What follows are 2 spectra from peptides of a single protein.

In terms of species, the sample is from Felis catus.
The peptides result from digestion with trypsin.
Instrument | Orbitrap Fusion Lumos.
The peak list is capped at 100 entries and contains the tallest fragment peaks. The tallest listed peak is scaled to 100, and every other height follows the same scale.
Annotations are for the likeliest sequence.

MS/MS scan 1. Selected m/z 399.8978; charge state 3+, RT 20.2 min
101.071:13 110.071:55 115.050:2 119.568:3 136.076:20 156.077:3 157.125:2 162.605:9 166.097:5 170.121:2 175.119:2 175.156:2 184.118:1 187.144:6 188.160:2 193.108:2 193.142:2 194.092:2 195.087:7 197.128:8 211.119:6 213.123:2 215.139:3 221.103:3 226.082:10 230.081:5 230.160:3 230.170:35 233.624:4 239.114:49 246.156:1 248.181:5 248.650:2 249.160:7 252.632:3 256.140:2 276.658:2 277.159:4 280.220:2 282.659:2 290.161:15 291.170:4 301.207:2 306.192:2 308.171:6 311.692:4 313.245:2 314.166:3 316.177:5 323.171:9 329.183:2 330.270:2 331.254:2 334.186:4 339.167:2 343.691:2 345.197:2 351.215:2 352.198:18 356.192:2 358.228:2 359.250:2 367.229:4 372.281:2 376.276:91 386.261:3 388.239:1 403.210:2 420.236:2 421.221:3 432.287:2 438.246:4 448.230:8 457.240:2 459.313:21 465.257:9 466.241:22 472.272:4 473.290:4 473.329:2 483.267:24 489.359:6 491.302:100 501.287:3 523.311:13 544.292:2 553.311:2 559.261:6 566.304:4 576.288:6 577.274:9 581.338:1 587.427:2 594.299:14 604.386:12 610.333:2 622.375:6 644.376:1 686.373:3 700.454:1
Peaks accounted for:
* 101.071 = immonium Q
* 110.071 = immonium H
* 187.144 = internal-TL-28
* 197.128 = internal-TL-18
* 211.119 = a2
* 215.139 = internal-TL
* 221.103 = b2-18
* 230.170 = whole tag
* 233.624 = b4^2
* 239.114 = b2
* 246.156 = y2^2
* 329.183 = internal-TLN
* 334.186 = b3-18
* 352.198 = b3
* 356.192 = internal-LNQ
* 359.250 = y1-17
* 376.276 = y1
* 438.246 = a4
* 448.230 = b4-18
* 457.240 = internal-TLNQ
* 466.241 = b4
* 473.290 = y2-18
* 491.302 = y2
* 566.304 = a5
* 576.288 = b5-18
* 577.274 = b5-17
* 594.299 = b5
* 604.386 = y3
Peptide call: HTLNQIDK[TMT6plex] (99%)

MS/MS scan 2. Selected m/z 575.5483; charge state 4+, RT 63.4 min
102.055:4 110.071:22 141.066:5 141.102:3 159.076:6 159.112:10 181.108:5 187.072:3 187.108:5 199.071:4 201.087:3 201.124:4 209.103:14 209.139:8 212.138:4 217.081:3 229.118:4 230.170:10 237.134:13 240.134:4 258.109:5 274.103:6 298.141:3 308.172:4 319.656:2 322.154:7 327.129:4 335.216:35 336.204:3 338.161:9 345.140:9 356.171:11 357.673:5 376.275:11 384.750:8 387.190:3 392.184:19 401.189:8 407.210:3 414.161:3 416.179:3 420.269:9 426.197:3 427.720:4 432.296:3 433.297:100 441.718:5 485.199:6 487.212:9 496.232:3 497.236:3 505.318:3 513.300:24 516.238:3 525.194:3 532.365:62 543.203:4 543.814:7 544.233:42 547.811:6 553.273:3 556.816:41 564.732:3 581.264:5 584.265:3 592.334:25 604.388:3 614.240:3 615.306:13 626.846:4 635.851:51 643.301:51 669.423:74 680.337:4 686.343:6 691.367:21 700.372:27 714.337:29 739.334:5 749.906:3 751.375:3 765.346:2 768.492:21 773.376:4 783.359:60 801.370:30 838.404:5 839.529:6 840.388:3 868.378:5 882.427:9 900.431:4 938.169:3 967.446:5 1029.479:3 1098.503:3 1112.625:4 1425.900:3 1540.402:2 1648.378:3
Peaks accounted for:
* 102.055 = immonium E
* 110.071 = immonium H
* 141.066 = internal-AS-18
* 159.076 = internal-AS
* 159.112 = internal-SV-28
* 181.108 = a2
* 187.072 = internal-GE
* 187.108 = internal-SV
* 199.071 = internal-ES-18
* 201.087 = internal-EA
* 201.124 = internal-VE-28
* 209.103 = b2
* 209.139 = internal-VH-28
* 217.081 = internal-ES
* 229.118 = internal-VE
* 230.170 = whole tag
* 237.134 = internal-VH
* 258.109 = internal-GEA
* 274.103 = internal-SGE
* 308.172 = internal-AVH
* 322.154 = b6^2
* 335.216 = y4^2
* 336.204 = internal-VHV
* 338.161 = b3-18
* 345.140 = internal-ASGE
* 356.171 = b3
* 357.673 = b7^2
* 376.275 = y1
* 384.750 = y5^2
* 392.184 = b8-18^2
* 401.189 = b8^2
* 420.269 = y6^2
* 433.297 = y2
* 441.718 = b9-18^2
* 487.212 = b4
* 513.300 = y8^2
* 516.238 = a5
* 532.365 = y3
* 544.233 = b5
* 547.811 = y9-18^2
* 556.816 = y9^2
* 592.334 = y10^2
* 615.306 = a6
* 626.846 = y11-18^2
* 635.851 = y11^2
* 643.301 = b6
* 669.423 = y4
* 686.343 = a7
* 691.367 = y12-18^2
* 700.372 = y12^2
* 714.337 = b7
* 749.906 = y13^2
* 768.492 = y5
* 773.376 = a8
* 783.359 = b8-18
* 801.370 = b8
* 839.529 = y6
* 882.427 = b9-18
* 900.431 = b9
* 1029.479 = b10
* 1098.503 = b11-18
* 1112.625 = y9
Peptide call: HAFMGVASVESASGEAVHVGK[TMT6plex] (99%)

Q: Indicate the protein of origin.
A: Alpha-2-HS-glycoprotein (AHSG, A0ABI7YYG7).

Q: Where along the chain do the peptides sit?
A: HTLNQIDK (58-65), HAFMGVASVESASGEAVHVGK (312-332).

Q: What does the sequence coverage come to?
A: They account for 29 of the protein's 361 residues (8%).